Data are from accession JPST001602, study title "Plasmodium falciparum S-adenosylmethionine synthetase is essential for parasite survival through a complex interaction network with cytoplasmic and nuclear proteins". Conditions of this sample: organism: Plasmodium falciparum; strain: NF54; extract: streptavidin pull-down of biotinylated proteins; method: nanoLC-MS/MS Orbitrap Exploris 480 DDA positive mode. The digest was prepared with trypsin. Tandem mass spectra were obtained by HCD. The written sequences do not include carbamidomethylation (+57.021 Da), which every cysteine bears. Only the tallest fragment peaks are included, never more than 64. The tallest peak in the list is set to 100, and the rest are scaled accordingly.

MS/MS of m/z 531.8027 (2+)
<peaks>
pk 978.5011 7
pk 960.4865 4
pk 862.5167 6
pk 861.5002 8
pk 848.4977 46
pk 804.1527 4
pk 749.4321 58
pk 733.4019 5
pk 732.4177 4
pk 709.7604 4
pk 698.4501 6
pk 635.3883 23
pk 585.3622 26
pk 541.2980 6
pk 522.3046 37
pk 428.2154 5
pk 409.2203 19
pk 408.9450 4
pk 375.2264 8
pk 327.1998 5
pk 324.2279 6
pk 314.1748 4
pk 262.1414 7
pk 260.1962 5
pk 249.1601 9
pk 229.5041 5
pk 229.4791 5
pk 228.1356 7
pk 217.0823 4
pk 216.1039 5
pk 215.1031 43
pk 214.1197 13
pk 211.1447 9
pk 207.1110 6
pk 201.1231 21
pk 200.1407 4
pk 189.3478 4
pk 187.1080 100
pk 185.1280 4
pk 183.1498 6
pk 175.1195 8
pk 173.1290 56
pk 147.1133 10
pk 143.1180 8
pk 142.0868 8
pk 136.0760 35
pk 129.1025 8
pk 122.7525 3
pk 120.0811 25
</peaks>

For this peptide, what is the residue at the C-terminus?
Arginine [R].

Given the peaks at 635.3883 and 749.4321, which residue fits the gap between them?
The residue mass of asparagine (N) is 114.0429, which matches the gap of 114.0438.

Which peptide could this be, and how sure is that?
DVVNLLSFR, very high

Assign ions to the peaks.
y1+ (175.1195), y3+ (409.2203), y4+ (522.3046), y5+ (635.3883), y6+ (749.4321), y7+ (848.4977), b2+ (215.1031), b3+ (314.1748), b4+ (428.2154), b5+ (541.2980), a2+ (187.1080), internal LS-CO (173.1290), internal NL-CO (200.1407), internal LS (201.1231), internal VN (214.1197), internal NL (228.1356), imm(F) (120.0811), b2+ iso1 (216.1039)

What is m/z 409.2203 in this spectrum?
mz=409.2203; ion=y3+; description=the last 3 residues (SFR), charge 1+

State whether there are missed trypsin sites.
No.

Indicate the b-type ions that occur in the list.
b2, b3, b4 and b5.